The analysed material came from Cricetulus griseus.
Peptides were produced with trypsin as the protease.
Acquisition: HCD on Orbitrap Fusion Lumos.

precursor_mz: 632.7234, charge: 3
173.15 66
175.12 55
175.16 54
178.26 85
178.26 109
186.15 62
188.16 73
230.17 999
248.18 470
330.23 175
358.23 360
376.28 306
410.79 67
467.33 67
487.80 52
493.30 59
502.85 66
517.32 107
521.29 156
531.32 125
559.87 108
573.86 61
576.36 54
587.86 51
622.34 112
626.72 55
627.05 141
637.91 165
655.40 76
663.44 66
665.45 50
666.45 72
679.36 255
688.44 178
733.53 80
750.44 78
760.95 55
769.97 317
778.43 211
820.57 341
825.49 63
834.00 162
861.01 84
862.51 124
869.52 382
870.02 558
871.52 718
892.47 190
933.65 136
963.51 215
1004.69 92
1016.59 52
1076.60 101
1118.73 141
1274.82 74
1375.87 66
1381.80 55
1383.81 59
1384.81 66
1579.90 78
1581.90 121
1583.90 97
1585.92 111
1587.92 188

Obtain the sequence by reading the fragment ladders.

Neutral precursor mass: 1895.148 Da, from m/z 632.7234 at charge 3+.

y series, reading in from the C-terminus, initial value water plus a proton (19.018):
y1 376.28: +357.26 = K(+229.16)
y2 733.53: +357.25 = K(+229.16)
y3 820.57: +87.04 = S
y4 933.65: +113.08 = L/I
y5 1004.69: +71.04 = A
y6 1118.73: +114.04 = N
y 1274.82: +156.09 = a gap that may be R, or G + V (this step gives no order)
y 1375.87: +101.05 = T
Remaining mass between the last y ion and MH+: 520.29 = a gap that may be Q + Y, after taking off the terminal +229.16 (this step gives no order)

The b ions, taken from the N-terminus, build up from a proton (1.007):
b1 358.23: +357.22 = Q with the terminal +229.16
b2 521.29: +163.06 = Y
b3 622.34: +101.05 = T
b4 679.36: +57.02 = G
b5 778.43: +99.07 = V
b6 892.47: +114.04 = N
b7 963.51: +71.04 = A
b8 1076.60: +113.09 = L/I
Mass difference, last b ion to MH+ minus H2O: 801.55 = a gap of unknown composition

(+229.16)-QYTGVNAISK(+229.16)K(+229.16), calculated mass 1895.145 Da, is the peptide that was matched. These steps cannot tell L from I.

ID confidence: confident
Marked peaks:
ion	m/z
cleaved tag	230.17
a1	330.23
b1	358.23
y1	376.28
y3++	410.79
y4++	467.33
a2	493.30
y5++	502.85
b2	521.29
y6++	559.87
b3	622.34
parent-H2O+++	626.72
parent-NH3+++	627.05
y8++	637.91
b4	679.36
y9++	688.44
y2	733.53
a5	750.44
b10++	760.95
y10++	769.97
b5	778.43
y3	820.57
b6	892.47
y4	933.65
b7	963.51
y5	1004.69
b8	1076.60
y6	1118.73
y8	1274.82
y9	1375.87